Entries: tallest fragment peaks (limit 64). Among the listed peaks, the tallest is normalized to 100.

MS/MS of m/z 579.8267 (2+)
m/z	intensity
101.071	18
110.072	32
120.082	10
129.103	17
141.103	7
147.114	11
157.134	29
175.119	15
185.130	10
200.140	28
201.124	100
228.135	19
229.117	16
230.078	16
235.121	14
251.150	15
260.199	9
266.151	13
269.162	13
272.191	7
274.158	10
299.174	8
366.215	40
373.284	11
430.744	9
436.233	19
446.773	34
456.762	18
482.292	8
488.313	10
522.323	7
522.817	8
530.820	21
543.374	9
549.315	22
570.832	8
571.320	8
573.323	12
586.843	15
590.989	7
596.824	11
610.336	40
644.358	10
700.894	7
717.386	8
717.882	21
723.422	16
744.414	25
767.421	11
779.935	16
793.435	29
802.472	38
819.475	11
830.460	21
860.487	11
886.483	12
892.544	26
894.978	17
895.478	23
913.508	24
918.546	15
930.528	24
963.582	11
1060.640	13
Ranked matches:
* DIQSNLDLLK 99%
Molecular formula: C50H87N13O18; Error: +8.3 ppm; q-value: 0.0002; Source protein: Flagellar Assembly Protein A N-terminal region domain-containing protein (SAMN02745219_01335, A0A1M6EZ79); Residues the ladder does not order: D1-I2, S4-L6
Ion assignments:
- Imm-Q, 101.071
- y1-H2O, 129.103
- y1, 147.114
- a2, 201.124
- b2, 229.117
- y2, 260.199
- y3, 373.284
- y8-H2O^2, 456.762
- y4, 488.313
- precursor-NH3^2, 571.320
- y7, 802.472
- y8-NH3, 913.508
- y8, 930.528

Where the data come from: Source species: Desulfofundulus sp. TPOSR. Experimental condition: strain: TPOSR (DSM 110707); genome: GCF_011393055.1; material: cells; treatment: lactate (20 mM) as electron donor; time: mid-exponential phase. Proteolysis: trypsin. The instrument was Orbitrap Exploris 480, and the fragmentation method was HCD.